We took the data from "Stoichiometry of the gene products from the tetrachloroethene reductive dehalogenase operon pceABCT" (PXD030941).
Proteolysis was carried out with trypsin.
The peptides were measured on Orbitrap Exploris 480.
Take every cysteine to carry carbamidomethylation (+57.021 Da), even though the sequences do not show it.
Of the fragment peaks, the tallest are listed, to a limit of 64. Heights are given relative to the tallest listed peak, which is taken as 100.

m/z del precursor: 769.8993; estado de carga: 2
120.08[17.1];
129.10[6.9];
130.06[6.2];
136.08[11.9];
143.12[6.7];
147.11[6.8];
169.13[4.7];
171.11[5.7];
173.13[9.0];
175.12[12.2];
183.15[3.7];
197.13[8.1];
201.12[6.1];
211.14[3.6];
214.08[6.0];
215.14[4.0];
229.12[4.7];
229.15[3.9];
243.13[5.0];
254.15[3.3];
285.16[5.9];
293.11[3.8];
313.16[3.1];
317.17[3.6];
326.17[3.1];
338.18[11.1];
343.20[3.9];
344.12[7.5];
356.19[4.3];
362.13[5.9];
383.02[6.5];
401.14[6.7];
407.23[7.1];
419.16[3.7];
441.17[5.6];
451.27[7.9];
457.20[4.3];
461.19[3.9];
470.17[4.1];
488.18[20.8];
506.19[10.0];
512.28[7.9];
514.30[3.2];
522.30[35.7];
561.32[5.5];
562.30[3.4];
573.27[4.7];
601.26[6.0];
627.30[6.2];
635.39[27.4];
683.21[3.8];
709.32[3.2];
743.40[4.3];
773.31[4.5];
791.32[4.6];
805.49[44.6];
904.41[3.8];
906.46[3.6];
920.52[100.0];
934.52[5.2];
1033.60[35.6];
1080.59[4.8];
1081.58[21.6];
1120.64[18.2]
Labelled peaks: 175.12: y1 +R | 338.18: y2 +Y | 451.27: y3 +L | 522.30: y4 +A | 635.39: y5 +I | 805.49: y7 +GL | 920.52: y8 +D | 1033.60: y9 +I | 1120.64: y10 +S | 362.13: b3 +(-17.03)-QYS | 419.16: b4 +G | 506.19: b5 +S | 791.32: b8 +IDG | 344.12: b3-H2O | 401.14: b4-H2O | 488.18: b5-H2O | 601.26: b6-H2O | 773.31: b8-H2O | 143.12: int GL-CO | 171.11: int GL | 173.13: int SI-CO | 201.12: int SI | 229.12: int ID | 136.08: imm. Y
Ranked matches:
1. (-17.03)-QYSGSIDGLIALYR | confident
Modified residues: cyclisation to pyroglutamate on the N-terminus
Theoretical neutral mass: 1537.7777 Da
Precursor error: +4.1 ppm
Share of listed intensity explained: 65%
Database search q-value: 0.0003
Order taken from the database: Q1-S3